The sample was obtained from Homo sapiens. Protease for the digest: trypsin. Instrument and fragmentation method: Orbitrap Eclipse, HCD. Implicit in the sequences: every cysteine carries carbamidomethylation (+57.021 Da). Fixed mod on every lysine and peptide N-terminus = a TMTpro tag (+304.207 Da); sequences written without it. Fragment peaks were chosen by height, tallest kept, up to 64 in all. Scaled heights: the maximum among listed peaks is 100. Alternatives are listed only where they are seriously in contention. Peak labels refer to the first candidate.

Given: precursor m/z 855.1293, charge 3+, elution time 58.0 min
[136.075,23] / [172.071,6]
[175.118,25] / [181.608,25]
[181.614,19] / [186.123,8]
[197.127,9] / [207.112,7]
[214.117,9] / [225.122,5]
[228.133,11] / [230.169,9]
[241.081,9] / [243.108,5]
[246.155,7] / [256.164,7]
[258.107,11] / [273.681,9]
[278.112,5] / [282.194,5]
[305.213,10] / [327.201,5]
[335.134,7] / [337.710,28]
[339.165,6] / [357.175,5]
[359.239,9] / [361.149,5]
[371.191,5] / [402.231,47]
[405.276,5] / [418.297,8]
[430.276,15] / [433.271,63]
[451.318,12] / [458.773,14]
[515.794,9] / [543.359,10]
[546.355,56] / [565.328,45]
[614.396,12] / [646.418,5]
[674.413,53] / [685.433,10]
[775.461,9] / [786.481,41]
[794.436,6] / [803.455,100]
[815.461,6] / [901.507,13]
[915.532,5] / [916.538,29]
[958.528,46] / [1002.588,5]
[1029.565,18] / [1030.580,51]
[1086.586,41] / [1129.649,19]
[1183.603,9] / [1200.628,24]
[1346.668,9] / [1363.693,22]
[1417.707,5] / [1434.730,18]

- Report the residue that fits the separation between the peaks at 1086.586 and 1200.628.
  The gap comes to 114.042. The residue that fits is asparagine (N), residue mass 114.043.

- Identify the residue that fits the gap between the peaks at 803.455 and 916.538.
  The match is leucine or isoleucine (L/I): gap 113.083, residue mass 113.084.

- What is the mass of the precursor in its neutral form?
  With 1.00728 as the proton mass, (m/z − 1.00728) × 3 = 2562.366 Da.

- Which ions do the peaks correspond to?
  Imm-Y 136.08; internal NG 172.07; y1 175.12; internal NV-CO 186.12; internal NV 214.12; internal LN 228.13; internal NGA 243.11; y2 246.16; internal AAL 256.16; internal QE 258.11; internal YN 278.11; cleaved tag 305.21; internal LNV 327.20; internal YNG 335.13; internal ELN-H2O 339.17; internal ELN 357.18; y3 359.24; internal LQE 371.19; a1 405.28; y4 430.28; b1 433.27; y5 543.36; b2 546.36; y6 614.40; a3 646.42; b3 674.41; y7 685.43; a4 775.46; y8 786.48; b4 803.46; y9 901.51; b5 916.54; y10 958.53; a6 1002.59; y11 1029.57; b6 1030.58; y12 1086.59; b7 1129.65; y13-NH3 1183.60; y13 1200.63; y14-NH3 1346.67; y14 1363.69; y15-NH3 1417.71; y15 1434.73

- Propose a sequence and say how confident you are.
  QLQELNVAYNGAGDTAALALAR
Est. probability: 0.99
Other candidates: none in contention

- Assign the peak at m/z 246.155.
  What appears at m/z 246.155 is y2, namely the last 2 residues (AR), charge 1+.

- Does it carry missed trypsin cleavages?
  Zero missed sites.

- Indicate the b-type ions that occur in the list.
  b1, b2, b3, b4, b5, b6 and b7.

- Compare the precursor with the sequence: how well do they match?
  -2.6 ppm, based on a calculated m/z of 855.1315.